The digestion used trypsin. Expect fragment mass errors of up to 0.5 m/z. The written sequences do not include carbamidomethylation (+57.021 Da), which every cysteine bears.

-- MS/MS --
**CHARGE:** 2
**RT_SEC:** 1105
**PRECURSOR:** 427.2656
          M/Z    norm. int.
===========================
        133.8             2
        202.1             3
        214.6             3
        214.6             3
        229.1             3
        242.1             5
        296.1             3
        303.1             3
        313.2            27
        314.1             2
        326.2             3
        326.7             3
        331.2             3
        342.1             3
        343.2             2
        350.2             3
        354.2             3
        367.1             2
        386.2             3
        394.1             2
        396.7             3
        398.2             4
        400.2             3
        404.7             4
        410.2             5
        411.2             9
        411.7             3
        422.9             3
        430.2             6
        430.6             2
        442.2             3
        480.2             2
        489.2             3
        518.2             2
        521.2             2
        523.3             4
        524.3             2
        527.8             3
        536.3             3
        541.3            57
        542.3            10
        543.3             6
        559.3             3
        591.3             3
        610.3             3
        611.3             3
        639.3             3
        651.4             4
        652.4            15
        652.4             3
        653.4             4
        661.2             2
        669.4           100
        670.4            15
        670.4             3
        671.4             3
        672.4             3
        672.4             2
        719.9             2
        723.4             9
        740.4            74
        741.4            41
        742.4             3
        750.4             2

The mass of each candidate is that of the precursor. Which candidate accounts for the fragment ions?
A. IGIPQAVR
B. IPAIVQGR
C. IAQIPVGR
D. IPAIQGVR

C, that is, IAQIPVGR. b and y ions matched to peaks: 2 for A, 1 for B, 7 for C and 3 for D.

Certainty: 99%
Interpreted peaks:
y3	331.2
y5	541.3
y6	669.4
y7	740.4
b3	313.2
b5	523.3
y4-NH3	411.2
y6-NH3	652.4
y7-NH3	723.4
b3-NH3	296.1
y5 isotope	542.3
y6 isotope	670.4
y7 isotope	741.4